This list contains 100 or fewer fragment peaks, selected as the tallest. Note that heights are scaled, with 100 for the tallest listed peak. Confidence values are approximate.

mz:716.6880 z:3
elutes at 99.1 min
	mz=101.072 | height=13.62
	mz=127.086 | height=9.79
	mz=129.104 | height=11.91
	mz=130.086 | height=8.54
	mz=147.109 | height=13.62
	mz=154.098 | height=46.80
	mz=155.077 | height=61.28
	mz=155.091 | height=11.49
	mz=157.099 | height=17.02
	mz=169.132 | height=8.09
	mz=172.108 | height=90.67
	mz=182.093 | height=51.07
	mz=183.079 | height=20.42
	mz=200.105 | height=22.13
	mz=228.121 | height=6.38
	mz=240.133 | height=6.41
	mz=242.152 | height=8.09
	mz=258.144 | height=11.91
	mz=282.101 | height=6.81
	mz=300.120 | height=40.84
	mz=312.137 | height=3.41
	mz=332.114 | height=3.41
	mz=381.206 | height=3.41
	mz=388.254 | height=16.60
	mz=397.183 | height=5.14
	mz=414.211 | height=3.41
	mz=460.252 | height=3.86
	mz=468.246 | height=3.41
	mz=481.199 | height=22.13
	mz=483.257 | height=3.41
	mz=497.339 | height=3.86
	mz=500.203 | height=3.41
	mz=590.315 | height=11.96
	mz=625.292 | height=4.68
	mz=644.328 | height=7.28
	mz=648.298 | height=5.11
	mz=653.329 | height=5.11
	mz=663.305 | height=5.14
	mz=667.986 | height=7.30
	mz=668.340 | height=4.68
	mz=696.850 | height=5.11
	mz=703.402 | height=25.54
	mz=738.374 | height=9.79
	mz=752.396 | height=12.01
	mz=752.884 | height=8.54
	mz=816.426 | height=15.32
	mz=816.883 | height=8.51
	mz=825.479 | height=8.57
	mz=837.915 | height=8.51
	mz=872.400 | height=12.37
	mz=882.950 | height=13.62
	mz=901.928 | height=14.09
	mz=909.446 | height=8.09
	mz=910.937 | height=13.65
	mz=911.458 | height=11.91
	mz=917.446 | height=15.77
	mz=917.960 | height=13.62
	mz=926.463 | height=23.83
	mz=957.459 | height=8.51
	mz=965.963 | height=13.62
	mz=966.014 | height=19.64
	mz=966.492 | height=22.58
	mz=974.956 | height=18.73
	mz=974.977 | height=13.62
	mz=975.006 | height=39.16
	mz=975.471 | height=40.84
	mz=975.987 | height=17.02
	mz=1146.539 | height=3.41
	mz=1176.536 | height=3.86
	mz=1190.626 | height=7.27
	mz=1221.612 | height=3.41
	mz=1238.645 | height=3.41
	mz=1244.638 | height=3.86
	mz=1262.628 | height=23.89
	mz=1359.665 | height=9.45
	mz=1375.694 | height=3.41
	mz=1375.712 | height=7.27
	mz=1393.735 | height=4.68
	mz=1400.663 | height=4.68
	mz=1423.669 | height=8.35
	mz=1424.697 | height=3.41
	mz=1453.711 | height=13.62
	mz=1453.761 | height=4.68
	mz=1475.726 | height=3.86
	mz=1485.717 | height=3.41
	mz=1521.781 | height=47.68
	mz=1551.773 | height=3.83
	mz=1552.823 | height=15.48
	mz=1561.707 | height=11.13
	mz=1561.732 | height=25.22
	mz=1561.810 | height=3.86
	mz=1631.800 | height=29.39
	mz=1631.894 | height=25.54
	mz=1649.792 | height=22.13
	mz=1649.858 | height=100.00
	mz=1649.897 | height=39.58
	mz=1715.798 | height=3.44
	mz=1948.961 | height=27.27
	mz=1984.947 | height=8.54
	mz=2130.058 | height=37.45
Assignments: none made
Match: unknown
Neutral mass: 2147.042 Da

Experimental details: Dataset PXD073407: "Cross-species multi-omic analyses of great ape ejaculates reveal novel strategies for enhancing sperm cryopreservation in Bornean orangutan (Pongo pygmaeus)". Organisms in this study: Pan troglodytes and Pongo pygmaeus. Experimental condition: material: sperm cells. Digestion of the proteins employed trypsin. Spectra were acquired on Orbitrap Fusion.